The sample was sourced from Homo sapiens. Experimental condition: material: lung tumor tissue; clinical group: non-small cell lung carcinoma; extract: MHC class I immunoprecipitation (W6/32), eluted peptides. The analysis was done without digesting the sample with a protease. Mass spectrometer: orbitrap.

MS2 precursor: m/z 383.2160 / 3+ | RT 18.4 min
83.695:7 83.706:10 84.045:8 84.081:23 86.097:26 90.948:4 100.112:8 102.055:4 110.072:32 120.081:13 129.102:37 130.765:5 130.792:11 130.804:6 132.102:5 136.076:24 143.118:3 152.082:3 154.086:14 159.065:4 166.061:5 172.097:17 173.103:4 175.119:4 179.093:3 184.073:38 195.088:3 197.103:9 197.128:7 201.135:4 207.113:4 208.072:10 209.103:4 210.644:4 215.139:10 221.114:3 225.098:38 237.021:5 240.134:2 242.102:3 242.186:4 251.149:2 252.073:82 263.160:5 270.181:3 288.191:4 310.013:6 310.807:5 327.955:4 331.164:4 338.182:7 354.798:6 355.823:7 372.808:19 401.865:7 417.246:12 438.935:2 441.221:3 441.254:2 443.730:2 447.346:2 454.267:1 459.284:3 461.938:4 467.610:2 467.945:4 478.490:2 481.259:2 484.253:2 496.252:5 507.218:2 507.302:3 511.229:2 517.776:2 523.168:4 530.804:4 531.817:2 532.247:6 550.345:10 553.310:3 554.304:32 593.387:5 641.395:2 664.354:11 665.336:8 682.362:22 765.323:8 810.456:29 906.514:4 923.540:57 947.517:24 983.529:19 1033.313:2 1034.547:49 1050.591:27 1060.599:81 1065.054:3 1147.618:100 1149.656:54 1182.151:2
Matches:
* SHLKQHERI - very high
Chemical formula: C49H82N18O14
Mass error: +0.3 ppm
Share of listed intensity explained: 34%
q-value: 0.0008
From protein: Zinc finger protein 460 (ZNF460, Q14592)
Species: Homo sapiens
Neutral mass: 1146.626 Da
Residues the ladder does not order: E7-R8
What each peak is:
- y1, 132.102
- y3, 417.246
- y4, 554.304
- y5, 682.362
- y6, 810.456
- y7, 923.540
- y8, 1060.599
- y8++, 530.804
- b2, 225.098
- b3, 338.182
- y5-H2O, 664.354
- y5-NH3, 665.336
- y7-NH3, 906.514
- a2, 197.103
- internal HLKQ, 507.302
- E-H2O immonium, 84.045
- K-NH3 immonium, 84.081
- L/I immonium, 86.097
- E immonium, 102.055
- H immonium, 110.072